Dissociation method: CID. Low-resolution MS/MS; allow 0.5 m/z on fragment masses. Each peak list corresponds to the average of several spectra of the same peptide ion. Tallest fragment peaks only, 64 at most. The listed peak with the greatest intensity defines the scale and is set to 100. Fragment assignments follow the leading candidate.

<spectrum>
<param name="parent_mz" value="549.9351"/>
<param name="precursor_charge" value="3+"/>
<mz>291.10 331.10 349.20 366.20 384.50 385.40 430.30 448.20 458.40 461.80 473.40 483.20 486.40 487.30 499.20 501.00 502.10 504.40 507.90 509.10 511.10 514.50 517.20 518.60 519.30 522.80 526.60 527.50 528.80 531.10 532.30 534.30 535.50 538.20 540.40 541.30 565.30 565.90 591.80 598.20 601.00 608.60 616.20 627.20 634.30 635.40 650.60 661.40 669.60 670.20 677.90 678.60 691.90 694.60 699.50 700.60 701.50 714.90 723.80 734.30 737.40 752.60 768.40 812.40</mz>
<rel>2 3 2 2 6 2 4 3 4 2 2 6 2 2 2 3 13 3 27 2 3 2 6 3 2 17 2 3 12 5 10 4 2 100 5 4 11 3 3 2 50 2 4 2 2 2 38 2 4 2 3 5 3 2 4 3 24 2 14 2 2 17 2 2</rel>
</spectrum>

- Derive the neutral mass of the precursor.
  The calculation (m/z − 1.00728) × 3 returns 1646.783 Da.

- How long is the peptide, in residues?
  Length: 15 residues.

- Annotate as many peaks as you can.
  601.00 -> y10^2 | 650.60 -> y11^2 | 507.90 -> y8^2 | 752.60 -> y13^2 | 723.80 -> y12^2 | 565.30 -> y9^2 | 458.40 -> y7^2 | 448.20 -> b5 | 519.30 -> b6 | 768.40 -> y6

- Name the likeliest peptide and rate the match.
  {"GSGM[+15.9949]VADVFSQHQLR": 0.99}